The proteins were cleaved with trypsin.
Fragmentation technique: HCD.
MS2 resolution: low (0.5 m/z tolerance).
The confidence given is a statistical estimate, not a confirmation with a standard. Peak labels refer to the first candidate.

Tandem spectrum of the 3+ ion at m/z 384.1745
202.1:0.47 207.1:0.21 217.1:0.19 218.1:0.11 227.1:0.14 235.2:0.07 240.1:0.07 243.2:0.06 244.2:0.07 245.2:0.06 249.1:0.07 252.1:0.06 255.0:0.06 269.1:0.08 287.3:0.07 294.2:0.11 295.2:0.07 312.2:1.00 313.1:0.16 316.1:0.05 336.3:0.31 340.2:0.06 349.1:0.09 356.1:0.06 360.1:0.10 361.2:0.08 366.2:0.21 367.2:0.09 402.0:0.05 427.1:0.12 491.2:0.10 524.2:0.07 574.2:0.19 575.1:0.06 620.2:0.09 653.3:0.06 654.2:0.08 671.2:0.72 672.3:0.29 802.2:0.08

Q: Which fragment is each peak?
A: a2 (207.1) | b2-H2O (217.1) | b2 (235.2) | y2-H2O (294.2) | y2 (312.2) | y5^2+ (336.3) | b3 (349.1) | y3 (427.1) | y4 (574.2) | y4 isotope (575.1) | y5-H2O (653.3) | y5-NH3 (654.2) | y5 (671.2) | y5 isotope (672.3) | y6 (802.2)

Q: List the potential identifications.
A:
1. FSNMPFDHR	0.99

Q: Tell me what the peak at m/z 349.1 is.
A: At m/z 349.1 the ion is b3, which denotes the first 3 residues (FSN), charge 1+.